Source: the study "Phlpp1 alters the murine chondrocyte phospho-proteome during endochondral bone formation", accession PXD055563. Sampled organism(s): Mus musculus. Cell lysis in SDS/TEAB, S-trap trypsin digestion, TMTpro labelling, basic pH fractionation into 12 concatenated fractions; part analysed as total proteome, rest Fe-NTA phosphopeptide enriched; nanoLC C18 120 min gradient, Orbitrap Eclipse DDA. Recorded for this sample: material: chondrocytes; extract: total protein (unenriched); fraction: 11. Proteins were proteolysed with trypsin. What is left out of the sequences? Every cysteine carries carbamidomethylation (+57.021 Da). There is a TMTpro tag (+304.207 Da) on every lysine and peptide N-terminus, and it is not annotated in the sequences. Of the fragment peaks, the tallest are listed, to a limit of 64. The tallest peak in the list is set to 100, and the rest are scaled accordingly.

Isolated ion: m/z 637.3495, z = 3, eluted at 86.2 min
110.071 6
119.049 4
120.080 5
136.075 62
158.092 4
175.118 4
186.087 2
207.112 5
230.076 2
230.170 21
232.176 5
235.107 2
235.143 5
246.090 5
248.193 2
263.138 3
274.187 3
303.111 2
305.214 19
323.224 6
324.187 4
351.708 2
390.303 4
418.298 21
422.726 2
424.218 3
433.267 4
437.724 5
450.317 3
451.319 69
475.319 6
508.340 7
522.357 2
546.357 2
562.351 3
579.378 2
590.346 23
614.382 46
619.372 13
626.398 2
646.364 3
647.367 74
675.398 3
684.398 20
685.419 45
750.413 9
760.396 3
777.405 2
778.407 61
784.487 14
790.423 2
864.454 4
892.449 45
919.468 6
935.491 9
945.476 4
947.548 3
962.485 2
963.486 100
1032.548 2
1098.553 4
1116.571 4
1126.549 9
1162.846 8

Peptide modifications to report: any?
No, none.

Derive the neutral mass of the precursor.
In daltons, 1909.027, from (m/z − 1.00728) × 3.

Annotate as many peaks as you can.
451.319 = y1 +K, 614.382 = y2 +Y, 685.419 = y3 +A, 784.487 = y4 +V, 947.548 = y5 +Y, 418.298 = b1 +I, 475.319 = b2 +G, 590.346 = b3 +D, 647.367 = b4 +G, 778.407 = b5 +M, 892.449 = b6 +N, 963.486 = b7 +A, 1126.549 = b8 +Y, 760.396 = b5-H2O, 945.476 = b7-H2O, 390.303 = a1, 562.351 = a3, 619.372 = a4, 750.413 = a5, 864.454 = a6, 935.491 = a7, 1098.553 = a8, 158.092 = internal NA-CO, 186.087 = internal NA, 207.112 = internal AY-CO, 230.076 = internal GDG, 235.107 = internal AY, 235.143 = internal YV-CO, 246.090 = internal MN, 263.138 = internal YV, 303.111 = internal GMN, 136.075 = immonium Y, 305.214 = whole tag

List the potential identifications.
IGDGMNAYVAYK
Probability: 0.99
Alternatives: n/a

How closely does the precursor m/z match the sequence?
Expected m/z 637.3494; deviation +0.1 ppm.